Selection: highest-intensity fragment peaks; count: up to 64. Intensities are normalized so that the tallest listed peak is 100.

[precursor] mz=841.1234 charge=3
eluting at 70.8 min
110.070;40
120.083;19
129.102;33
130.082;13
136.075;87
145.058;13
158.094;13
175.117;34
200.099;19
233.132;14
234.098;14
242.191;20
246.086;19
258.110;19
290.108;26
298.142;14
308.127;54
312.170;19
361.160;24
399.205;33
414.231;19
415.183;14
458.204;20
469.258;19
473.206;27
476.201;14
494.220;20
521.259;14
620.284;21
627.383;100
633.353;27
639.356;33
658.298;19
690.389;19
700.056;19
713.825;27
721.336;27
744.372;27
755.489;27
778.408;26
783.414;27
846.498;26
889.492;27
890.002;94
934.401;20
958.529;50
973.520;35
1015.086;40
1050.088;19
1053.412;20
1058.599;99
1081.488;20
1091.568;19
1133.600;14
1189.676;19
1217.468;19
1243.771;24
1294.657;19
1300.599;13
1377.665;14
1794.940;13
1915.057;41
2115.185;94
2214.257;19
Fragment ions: {"y1 +R": 175.12, "y5": 627.38, "y6 +K": 755.49, "y15^2": 889.49, "y16 +H": 1915.06, "y18 +SI": 2115.19, "y19 +V": 2214.26, "b2 +GS": 145.06, "b3 +Y": 308.13, "b5 +VS": 494.22, "b7 +IH": 744.37, "y1-NH3": 158.09, "b3-H2O": 290.11, "imm H": 110.07, "imm F": 120.08, "imm Y": 136.08}
Best hit: GSYVSIHSSGFRDFLLKPELLR
Estimated probability: 0.90
Modified residues: none; Calculated mass: 2520.3489 Da; Bond coverage: 9 of 21; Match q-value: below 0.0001; Residues the ladder does not order: G1-S2, S8-L16, P18-L21

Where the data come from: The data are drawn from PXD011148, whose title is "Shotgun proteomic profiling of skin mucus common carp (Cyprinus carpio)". Species of origin: Cyprinus carpio. Digestion: trypsin. These spectra were measured on TripleTOF 5600.